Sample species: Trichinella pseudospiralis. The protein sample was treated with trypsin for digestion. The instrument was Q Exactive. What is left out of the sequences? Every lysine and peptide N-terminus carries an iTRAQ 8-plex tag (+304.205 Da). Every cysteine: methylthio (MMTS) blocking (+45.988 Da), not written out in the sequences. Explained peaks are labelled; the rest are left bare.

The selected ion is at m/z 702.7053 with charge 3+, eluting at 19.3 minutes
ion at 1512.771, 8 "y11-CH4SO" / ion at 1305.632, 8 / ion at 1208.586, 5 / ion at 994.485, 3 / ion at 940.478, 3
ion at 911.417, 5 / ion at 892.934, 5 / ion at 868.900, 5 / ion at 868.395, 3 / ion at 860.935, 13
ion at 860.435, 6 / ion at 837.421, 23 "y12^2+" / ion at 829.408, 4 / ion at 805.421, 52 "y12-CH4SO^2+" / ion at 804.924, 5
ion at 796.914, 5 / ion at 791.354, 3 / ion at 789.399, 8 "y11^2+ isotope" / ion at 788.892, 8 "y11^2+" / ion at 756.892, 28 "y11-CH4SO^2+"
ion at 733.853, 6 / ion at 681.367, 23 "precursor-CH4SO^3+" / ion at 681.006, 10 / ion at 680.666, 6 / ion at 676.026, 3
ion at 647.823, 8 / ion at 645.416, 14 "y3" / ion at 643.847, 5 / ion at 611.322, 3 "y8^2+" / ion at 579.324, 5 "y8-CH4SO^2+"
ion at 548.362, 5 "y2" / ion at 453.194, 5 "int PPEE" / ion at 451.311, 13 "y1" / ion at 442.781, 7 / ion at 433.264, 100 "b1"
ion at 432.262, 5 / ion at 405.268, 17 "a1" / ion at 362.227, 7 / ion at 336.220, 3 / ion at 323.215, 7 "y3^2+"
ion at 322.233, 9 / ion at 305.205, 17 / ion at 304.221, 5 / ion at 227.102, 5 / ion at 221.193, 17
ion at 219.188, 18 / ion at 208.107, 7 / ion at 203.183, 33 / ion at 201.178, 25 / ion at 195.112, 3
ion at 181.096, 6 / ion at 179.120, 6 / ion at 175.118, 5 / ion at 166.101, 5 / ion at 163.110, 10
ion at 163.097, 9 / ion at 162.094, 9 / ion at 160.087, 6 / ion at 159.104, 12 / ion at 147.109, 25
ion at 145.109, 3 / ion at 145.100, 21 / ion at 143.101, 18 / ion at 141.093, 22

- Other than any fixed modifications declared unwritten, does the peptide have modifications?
  Yes, it is modified: oxidation on M9.

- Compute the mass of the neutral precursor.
  2105.094 Da, found by subtracting 1.00728 from the m/z and multiplying the difference by 3.

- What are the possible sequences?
  QPPEEGSEM[+15.9949]RPPK
Posterior probability: 99%

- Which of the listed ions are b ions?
  b1.

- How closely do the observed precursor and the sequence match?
  From the calculated m/z, 702.7085, an error of -4.6 ppm follows.